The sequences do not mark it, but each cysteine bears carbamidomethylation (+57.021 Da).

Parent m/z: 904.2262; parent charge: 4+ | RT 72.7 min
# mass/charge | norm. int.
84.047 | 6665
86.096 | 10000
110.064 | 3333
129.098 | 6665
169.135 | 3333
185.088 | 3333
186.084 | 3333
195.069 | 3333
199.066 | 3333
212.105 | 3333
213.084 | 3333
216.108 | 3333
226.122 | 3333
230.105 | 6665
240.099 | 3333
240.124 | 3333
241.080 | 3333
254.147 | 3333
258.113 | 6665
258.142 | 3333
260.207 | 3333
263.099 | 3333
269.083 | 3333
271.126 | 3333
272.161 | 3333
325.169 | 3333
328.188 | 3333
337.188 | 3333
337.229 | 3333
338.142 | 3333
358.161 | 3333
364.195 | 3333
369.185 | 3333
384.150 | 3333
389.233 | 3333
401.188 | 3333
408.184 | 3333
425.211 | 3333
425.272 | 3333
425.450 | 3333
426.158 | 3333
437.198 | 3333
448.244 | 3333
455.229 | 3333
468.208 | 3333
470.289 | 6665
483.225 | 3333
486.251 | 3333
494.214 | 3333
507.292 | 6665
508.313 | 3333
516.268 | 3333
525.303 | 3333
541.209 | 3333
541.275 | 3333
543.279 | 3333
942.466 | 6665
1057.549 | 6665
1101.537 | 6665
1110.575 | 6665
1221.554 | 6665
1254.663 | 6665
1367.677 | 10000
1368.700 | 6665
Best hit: QEPAPVVEEKPAVESGTIIASIYFDFDKYEIK picked at isotope +1
ID confidence: 0.30
Also possible: QEPAPVVEEKPAIESGTIIASVYFDFDKYEIK picked at isotope +1 (prob. 0.15); EEPAPVVEEKPAVESGTIIASIYFDFDKYEIK (prob. 0.10)
The fragments do not clearly separate these candidates.
Observed mass: 3612.876 Da (M+1 peak)
Ion assignments (first sequence): y3 at 389.23, y10 at 1367.68, b2 at 258.11, b2-H2O at 240.10, b2-NH3 at 241.08, b4-H2O at 408.18, imm L/I at 86.10

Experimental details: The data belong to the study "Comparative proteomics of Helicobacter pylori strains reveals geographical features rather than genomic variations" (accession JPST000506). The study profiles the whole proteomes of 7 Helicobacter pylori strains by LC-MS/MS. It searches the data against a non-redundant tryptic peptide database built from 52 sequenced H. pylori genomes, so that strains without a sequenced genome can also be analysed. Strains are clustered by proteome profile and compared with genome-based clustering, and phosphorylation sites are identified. Conditions of this sample: organism: Helicobacter pylori. Digestion was done with trypsin.